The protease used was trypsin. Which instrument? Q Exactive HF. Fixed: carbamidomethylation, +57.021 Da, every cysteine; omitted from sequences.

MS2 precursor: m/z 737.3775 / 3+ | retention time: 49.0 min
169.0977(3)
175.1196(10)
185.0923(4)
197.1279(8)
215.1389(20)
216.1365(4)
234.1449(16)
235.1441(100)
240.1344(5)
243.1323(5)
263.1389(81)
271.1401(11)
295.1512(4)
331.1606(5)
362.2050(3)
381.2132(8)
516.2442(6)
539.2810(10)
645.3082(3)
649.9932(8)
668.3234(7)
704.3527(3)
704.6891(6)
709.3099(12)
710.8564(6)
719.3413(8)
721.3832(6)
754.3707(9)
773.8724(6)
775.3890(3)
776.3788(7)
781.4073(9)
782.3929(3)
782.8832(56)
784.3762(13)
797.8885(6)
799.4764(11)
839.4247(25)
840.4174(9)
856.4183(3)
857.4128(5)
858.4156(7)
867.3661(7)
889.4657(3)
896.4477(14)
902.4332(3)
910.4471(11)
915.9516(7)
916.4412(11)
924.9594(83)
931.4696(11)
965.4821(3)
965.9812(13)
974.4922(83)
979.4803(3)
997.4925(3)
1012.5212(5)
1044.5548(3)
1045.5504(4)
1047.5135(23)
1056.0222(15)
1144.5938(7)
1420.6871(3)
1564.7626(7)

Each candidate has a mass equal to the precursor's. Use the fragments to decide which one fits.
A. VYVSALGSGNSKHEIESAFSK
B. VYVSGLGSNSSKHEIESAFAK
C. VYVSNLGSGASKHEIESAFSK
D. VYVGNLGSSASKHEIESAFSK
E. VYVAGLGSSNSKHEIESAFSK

Select D (VYVGNLGSSASKHEIESAFSK). Totals of matched b and y ions: 12 for A, 5 for B, 12 for C, 18 for D and 12 for E.

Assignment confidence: 99%
Explained peaks: internal-EI-CO 215.14 | y2-H2O+ 216.14 | y2+ 234.14 | a2+ 235.14 | internal-EI 243.13 | b2+ 263.14 | internal-VGN 271.14 | b3+ 362.21 | y3+ 381.21 | b5-NH3+ 516.24 | y5+ 539.28 | y19+++ 649.99 | y6+ 668.32 | y20+++ 704.35 | y20+++ 13C 704.69 | y13++ 710.86 | y14++ 754.37 | y15-H2O++ 773.87 | y7+ 781.41 | y15++ 782.88 | y16++ 839.42 | y17++ 896.45 | y8+ 910.45 | y18-H2O++ 915.95 | y18-NH3++ 916.44 | y18++ 924.96 | y19-H2O++ 965.48 | y19-NH3++ 965.98 | y19++ 974.49 | y9+ 1047.51 | y20++ 1056.02 | y15+ 1564.76